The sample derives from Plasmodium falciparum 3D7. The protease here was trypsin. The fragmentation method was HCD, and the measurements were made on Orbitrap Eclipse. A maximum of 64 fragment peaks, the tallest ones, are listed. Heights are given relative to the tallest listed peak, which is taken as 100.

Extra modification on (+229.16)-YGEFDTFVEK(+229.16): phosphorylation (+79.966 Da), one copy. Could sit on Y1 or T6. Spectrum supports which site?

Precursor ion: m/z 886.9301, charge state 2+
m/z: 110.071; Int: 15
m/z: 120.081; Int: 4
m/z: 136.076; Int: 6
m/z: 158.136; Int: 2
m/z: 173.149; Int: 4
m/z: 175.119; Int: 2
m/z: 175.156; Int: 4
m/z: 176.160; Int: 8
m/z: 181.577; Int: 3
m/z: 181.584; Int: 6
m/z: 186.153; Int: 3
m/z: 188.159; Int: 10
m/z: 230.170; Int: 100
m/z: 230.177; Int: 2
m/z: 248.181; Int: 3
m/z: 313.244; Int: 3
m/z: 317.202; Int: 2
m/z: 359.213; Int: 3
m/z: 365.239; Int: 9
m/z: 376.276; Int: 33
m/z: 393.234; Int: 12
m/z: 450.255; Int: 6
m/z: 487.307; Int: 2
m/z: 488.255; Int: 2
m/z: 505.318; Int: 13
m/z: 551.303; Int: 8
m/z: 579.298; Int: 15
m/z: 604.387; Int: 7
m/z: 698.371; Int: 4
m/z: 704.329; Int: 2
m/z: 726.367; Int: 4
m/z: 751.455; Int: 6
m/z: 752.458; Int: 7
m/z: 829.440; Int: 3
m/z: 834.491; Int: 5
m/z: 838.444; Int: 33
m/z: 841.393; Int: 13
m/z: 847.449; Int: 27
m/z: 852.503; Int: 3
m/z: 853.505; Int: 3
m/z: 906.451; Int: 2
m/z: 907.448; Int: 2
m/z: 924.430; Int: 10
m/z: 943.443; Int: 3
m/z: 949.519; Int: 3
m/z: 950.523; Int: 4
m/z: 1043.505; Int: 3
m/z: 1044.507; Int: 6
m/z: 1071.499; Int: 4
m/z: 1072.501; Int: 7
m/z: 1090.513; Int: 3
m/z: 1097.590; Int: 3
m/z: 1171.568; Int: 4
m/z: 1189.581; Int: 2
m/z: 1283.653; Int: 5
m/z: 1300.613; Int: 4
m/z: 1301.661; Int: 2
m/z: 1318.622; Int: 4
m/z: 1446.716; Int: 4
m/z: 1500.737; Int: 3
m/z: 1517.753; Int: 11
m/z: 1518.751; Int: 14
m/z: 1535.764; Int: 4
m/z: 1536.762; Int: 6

It sits on T6: (+229.16)-YGEFDT(+79.97)FVEK(+229.16). ion(s): b1 at 393.234, b3 at 579.298 and b5 at 841.393 | fits: T6 | does not fit: Y1.

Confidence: high
Ion assignments: 120.08 imm(F), 136.08 imm(Y), 230.17 whole tag, 365.24 a1, 376.28 y1, 393.23 b1, 450.26 b2, 487.31 y2-H2O, 505.32 y2, 551.30 a3, 579.30 b3, 604.39 y3, 698.37 a4, 726.37 b4, 751.46 y4, 834.49 y5-H3PO4, 841.39 b5, 924.43 b6-H3PO4, 949.52 y6-H3PO4, 1071.50 b7-H3PO4